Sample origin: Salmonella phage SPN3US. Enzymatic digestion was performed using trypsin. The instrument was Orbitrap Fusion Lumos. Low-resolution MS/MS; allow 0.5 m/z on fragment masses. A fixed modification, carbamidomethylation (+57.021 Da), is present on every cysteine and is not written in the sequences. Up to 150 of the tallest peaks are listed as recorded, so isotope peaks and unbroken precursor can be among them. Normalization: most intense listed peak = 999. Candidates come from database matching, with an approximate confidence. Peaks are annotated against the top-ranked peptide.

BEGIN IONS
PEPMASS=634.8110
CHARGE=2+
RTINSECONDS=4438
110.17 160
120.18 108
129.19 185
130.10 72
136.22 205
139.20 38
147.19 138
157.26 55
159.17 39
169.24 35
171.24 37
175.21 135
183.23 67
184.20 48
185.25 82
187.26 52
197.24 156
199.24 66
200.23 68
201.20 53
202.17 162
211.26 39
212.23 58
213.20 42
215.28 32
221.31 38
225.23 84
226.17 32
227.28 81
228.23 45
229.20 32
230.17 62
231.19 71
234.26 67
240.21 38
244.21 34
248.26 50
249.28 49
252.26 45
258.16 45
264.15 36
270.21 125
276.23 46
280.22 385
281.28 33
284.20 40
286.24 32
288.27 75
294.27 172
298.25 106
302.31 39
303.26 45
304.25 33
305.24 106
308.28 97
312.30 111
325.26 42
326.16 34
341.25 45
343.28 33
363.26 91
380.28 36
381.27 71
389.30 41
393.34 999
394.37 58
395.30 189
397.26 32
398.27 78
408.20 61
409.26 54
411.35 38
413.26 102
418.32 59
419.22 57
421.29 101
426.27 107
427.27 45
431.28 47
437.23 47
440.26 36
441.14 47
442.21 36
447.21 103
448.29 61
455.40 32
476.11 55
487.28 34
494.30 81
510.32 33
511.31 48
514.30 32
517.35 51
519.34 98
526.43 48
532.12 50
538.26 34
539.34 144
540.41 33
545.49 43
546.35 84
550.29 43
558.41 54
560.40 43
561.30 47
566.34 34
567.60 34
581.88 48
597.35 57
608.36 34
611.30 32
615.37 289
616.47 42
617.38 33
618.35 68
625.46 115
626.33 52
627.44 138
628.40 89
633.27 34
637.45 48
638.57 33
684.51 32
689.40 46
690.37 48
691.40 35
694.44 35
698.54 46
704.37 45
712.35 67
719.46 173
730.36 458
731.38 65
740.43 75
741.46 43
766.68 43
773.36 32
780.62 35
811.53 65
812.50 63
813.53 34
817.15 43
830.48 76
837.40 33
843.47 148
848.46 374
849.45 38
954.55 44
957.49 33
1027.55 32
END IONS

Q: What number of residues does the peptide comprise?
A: Its length is 11 residues.

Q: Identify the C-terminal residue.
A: Lysine (K).

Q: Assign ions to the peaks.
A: 730.36 = y(6) | 615.37 = y(5) | 136.22 = imm(Y) | 395.30 = y(3) | 129.19 = y(1)-H2O | 294.27 = y(2) | 197.24 = a(2) | 843.47 = y(7) | 539.34 = b(5) | 147.19 = y(1) | 312.30 = b(3) | 120.18 = imm(F) | 426.27 = b(4) | 308.28 = y(5)++ | 225.23 = b(2) | 398.27 = a(4) | 712.35 = y(6)-H2O | 731.38 = y(6) isotope | 408.20 = b(4)-H2O | 597.35 = y(5)-H2O | 558.41 = y(4) | 276.23 = y(2)-H2O | 616.47 = y(5) isotope | 284.20 = a(3) | 1027.55 = y(9)-NH3

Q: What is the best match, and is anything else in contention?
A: [Gln->pyro-Glu]-QLSNIDGYTFK
Confidence: near certain, 99%

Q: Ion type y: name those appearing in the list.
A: y1, y2, y3, y4, y5, y6 and y7.